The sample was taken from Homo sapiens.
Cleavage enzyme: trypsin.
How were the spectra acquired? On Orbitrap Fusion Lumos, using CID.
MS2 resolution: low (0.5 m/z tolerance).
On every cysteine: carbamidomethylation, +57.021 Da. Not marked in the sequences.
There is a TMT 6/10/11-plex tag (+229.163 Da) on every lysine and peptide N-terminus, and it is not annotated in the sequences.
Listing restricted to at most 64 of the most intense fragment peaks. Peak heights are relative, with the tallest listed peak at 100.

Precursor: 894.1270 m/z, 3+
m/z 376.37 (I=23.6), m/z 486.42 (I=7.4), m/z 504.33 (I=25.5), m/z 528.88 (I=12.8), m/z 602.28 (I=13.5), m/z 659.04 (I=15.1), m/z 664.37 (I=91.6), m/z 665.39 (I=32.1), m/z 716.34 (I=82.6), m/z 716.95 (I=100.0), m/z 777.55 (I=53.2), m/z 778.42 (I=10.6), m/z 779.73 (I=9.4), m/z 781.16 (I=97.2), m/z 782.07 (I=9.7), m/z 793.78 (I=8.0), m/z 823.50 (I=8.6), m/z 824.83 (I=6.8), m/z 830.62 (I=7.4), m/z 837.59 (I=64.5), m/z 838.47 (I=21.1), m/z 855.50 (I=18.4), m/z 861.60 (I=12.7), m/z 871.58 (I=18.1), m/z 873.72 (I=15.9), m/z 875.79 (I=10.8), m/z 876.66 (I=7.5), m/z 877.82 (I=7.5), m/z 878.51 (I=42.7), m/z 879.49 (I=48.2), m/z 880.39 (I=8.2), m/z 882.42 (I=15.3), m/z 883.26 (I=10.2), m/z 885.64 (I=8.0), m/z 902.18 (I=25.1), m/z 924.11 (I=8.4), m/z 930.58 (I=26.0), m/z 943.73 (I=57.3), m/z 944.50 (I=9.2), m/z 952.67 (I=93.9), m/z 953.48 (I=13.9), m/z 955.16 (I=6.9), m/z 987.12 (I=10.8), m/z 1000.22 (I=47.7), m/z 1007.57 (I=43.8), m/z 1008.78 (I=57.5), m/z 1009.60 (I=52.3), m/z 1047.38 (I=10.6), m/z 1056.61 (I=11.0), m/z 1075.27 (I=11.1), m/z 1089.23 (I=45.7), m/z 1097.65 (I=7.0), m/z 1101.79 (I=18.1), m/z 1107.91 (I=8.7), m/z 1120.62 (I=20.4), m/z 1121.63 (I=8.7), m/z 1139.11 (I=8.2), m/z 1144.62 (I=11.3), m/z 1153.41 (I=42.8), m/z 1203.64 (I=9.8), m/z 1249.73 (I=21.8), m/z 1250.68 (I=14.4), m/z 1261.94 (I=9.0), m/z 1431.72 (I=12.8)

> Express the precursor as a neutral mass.
Take the m/z, subtract 1.00728, multiply what remains by 3, and you get 2679.359 Da.

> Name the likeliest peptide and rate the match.
RYYGGTEFIDELETLCQK [99%]

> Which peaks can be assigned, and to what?
y1	376.37
y2	504.33
y3	664.37
y4	777.55
y5	878.51
y6	1007.57
y7	1120.62
y8	1249.73
b7	1056.61
b7++	528.88
b8	1203.64
b8++	602.28
b9++	659.04
b10	1431.72
b10++	716.34
b11++	781.16
b12++	837.59
b13++	902.18
b14++	952.67
b15++	1008.78
b16++	1089.23
b17++	1153.41
y2-H2O	486.42
y17-H2O++	1139.11
b14-H2O++	943.73
b15-H2O++	1000.22
y3 isotope	665.39
y4 isotope	778.42
y7 isotope	1121.63
y8 isotope	1250.68

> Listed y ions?
y1, y2, y3, y4, y5, y6, y7 and y8.